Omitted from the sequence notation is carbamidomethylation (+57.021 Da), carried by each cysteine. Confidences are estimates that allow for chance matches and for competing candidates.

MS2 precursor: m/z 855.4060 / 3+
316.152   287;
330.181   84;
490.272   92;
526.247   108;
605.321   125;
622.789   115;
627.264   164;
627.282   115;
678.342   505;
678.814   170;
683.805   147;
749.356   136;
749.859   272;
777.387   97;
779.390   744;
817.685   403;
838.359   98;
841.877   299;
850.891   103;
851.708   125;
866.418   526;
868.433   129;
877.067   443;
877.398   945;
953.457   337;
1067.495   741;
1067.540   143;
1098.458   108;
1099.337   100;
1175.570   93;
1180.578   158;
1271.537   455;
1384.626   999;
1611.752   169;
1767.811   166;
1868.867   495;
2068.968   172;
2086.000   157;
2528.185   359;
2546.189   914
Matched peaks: b3 = 316.152, b11-H2O^2 = 627.264, y6 = 678.342, b12-H2O^2 = 683.805, b13^2 = 749.356, y7 = 779.390, y8 = 866.418, y9 = 953.457, y10 = 1067.495, y21^2 = 1175.570, y11 = 1180.578, b11 = 1271.537, b12 = 1384.626, b14 = 1611.752, b16-H2O = 1767.811, b17-H2O = 1868.867, y19-NH3 = 2068.968, y19 = 2086.000
Call: VDTYEGDKESFLINSSTTSNQTK
Probability: 0.90
Other contenders: none in contention
Mods: none | Monoisotopic mass: 2563.1926 Da | Intensity explained: 55% | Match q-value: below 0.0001 | Protein's organism: Flavobacterium johnsoniae | Neutral mass: 2563.196 Da

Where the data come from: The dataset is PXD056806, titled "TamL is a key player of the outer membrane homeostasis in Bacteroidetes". Sampled organism(s): Flavobacterium johnsoniae. Experimental condition: medium: CYE medium. Protein cleavage by trypsin. The experiment used timsTOF Pro as its mass spectrometer.